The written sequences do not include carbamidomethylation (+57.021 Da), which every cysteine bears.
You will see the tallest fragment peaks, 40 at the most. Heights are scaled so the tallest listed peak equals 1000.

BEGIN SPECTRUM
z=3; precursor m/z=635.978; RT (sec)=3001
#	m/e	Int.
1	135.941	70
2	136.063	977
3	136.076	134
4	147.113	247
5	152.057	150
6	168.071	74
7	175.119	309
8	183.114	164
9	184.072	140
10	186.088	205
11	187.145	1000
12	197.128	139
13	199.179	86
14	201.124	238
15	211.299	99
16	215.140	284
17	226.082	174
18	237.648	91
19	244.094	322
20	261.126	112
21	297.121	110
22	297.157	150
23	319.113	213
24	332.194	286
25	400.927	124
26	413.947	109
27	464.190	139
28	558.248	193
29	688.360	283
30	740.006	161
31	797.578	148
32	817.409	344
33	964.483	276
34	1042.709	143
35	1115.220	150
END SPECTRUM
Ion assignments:
y1 +K 147.113
y3 +GQ 332.194
y6 +IQD 688.360
y7 +E 817.409
y8 +F 964.483
b2 +TL 215.140
y5-NH3 558.248
b2-H2O 197.128
a2 187.145
Ranking:
  TLAEGQNVEFEIQDGQK | 0.90
Modified residues: none
Bonds covered: 6 of 16
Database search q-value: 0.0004
Observed mass: 1904.912 Da

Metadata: Experimental condition: organism: Bacillus sp. Digested with trypsin.